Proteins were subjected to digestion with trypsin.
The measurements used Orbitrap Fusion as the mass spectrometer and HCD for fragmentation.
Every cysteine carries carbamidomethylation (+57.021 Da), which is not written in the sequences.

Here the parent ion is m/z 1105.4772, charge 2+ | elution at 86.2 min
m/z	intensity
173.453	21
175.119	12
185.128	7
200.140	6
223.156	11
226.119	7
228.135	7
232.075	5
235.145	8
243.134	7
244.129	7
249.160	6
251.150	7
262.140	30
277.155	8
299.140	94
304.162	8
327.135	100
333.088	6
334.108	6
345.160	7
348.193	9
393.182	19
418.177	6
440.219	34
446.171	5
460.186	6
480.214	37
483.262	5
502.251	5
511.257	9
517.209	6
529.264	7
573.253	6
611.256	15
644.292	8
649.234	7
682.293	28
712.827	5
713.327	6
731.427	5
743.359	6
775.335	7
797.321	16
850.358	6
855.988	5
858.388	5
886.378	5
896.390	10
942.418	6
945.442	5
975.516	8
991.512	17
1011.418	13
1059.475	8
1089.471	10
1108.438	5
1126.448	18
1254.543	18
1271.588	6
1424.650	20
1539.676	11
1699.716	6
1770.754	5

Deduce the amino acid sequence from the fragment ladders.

Precursor record: m/z 1105.4772 | charge 2+ | neutral mass 2208.940 Da.

From the C-terminus, the y series, with water plus one proton (19.018) as its origin:
y2 262.140: +243.122 = a mass that would fit D + K, or R + S
y3 393.182: +131.042 = M
y4 480.214: +87.032 = S
y5 611.256: +131.042 = M
y6 682.293: +71.037 = A
y7 797.321: +115.028 = D
y8 896.390: +99.069 = V
y9 1011.418: +115.028 = D
y10 1126.448: +115.030 = D
y11 1254.543: +128.095 = K
y13 1424.650: +170.107 = a mass that would fit A + V, or G + L/I
y14 1539.676: +115.026 = D
y15 1699.716: +160.040 = C(+57.02)
y16 1770.754: +71.038 = A
The last y ion falls 439.19 short of MH+, which corresponds to a gap that this step does not resolve

b ladder as read from the N-terminus, with a proton (1.007) as the base:
b2 327.135: +326.128 = perhaps Y + Y
b3 440.219: +113.084 = L/I
b4 511.257: +71.038 = A

That gives {326.128}LACD{170.107}KDDVDAMSM{243.122}; these steps do not settle the rest. Leu and Ile weigh the same, so both are written L.

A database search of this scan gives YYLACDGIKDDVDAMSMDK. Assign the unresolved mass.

YY weighs 326.127, for the gap of 326.128.
GI weighs 170.106, for the gap of 170.107.
DK weighs 243.122, for the gap of 243.122.
Calculated mass 2208.938 Da; observed 2208.940 Da.

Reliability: 0.99
Interpreted peaks: 262.140 y2 +DK; 393.182 y3 +M; 480.214 y4 +S; 611.256 y5 +M; 682.293 y6 +A; 797.321 y7 +D; 896.390 y8 +V; 1011.418 y9 +D; 1126.448 y10 +D; 1254.543 y11 +K; 1424.650 y13 +GI; 712.827 y13²⁺; 1539.676 y14 +D; 1699.716 y15 +C; 850.358 y15²⁺; 1770.754 y16 +A; 942.418 y17²⁺ +L; 327.135 b2 +YY; 440.219 b3 +L; 511.257 b4 +A; 244.129 y2-H2O; 1108.438 y10-H2O; 299.140 a2; 483.262 a4; 185.128 int(LA); 232.075 int(AC); 249.160 int(YL-CO); 277.155 int(YL); 333.088 int(CDG); 334.108 int(SMD); 345.160 int(LAC); 348.193 int(YLA); 446.171 int(CDGI); 460.186 int(LACD); 713.327 y13²⁺ 13C